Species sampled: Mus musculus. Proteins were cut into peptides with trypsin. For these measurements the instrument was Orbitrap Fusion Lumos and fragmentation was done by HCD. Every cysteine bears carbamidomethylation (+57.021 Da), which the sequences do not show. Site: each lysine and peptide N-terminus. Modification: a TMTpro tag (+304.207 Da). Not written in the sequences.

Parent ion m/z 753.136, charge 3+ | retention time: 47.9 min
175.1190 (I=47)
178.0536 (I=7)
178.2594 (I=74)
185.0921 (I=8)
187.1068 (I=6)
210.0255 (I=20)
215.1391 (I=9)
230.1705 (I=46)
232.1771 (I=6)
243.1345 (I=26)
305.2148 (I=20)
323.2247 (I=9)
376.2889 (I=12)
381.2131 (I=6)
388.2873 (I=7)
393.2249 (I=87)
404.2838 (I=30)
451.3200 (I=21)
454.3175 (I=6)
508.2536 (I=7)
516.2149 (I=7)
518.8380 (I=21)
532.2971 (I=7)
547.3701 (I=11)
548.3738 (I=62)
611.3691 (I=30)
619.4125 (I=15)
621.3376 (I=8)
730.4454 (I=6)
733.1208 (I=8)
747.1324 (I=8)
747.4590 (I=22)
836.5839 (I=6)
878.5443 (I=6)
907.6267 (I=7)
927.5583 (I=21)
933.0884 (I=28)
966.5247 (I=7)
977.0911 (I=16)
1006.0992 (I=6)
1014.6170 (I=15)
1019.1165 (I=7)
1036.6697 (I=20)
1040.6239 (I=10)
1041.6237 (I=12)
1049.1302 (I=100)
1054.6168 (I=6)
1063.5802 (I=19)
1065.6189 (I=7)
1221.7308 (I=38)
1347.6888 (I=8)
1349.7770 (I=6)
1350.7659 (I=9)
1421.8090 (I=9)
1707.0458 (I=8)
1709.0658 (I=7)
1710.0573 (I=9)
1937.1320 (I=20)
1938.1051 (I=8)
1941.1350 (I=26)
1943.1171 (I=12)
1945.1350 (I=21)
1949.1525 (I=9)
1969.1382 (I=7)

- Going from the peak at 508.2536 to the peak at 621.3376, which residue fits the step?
  The peaks are 113.0840 apart, matching leucine or isoleucine (L/I) with residue mass 113.0841.

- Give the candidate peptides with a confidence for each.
  VKAEPAKIDAFR (prob. 99%)

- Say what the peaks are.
  393.2249 -> y3, 175.1190 -> y1, 1221.7308 -> y8, 404.2838 -> b1, 611.3691 -> y8²⁺, 933.0884 -> b9²⁺, 747.4590 -> parent-NH3³⁺, 927.5583 -> y11²⁺, 518.8380 -> b4²⁺, 1036.6697 -> b4, 305.2148 -> whole tag, 376.2889 -> a1, 1350.7659 -> y9, 1421.8090 -> y10, 621.3376 -> y5, 747.1324 -> parent-H2O³⁺, 508.2536 -> y4, 907.6267 -> b3, 454.3175 -> b3²⁺, 836.5839 -> b2, 730.4454 -> internal KAEP

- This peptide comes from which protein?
  Phosphoglycerate kinase 1 (Pgk1, P09411), residues 140 to 151.